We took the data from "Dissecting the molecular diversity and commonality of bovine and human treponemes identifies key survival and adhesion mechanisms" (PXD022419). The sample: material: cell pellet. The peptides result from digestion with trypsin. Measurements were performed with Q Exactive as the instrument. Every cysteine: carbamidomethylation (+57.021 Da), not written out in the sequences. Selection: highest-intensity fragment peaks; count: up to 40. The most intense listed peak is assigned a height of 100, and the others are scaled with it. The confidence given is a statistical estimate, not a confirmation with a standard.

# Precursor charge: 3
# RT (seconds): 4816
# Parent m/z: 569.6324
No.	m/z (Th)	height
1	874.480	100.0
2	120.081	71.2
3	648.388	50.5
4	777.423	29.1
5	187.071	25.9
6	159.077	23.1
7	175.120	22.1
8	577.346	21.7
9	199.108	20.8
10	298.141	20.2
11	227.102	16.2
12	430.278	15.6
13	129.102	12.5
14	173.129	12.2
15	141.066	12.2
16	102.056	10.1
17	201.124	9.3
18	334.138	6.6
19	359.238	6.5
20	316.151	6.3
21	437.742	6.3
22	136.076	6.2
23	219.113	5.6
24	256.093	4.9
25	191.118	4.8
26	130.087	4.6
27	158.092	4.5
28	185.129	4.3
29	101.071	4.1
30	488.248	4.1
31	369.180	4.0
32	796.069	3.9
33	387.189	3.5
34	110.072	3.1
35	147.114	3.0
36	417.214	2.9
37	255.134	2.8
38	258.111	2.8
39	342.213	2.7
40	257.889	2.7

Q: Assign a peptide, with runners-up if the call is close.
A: GESLDAFIPEAFALAR - 0.99

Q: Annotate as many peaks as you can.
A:
102.056  immonium E
120.081  immonium F
158.092  y1-NH3
159.077  a2
173.129  int. SL-CO
175.120  y1
185.129  int. AL
187.071  b2
191.118  int. AF-CO
199.108  int. PE-CO
201.124  int. SL
219.113  int. AF
227.102  int. PE
256.093  b3-H2O
298.141  int. PEA
316.151  int. SLD
334.138  int. DAF
342.213  y3-NH3
359.238  y3
369.180  b4-H2O
387.189  b4
430.278  y4
437.742  y8^2
577.346  y5
648.388  y6
777.423  y7
874.480  y8

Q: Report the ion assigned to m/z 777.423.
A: Peak at m/z 777.423, assigned y7: the last 7 residues (EAFALAR), charge 1+.

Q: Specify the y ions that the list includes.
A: y1, y3, y4, y5, y6, y7 and y8.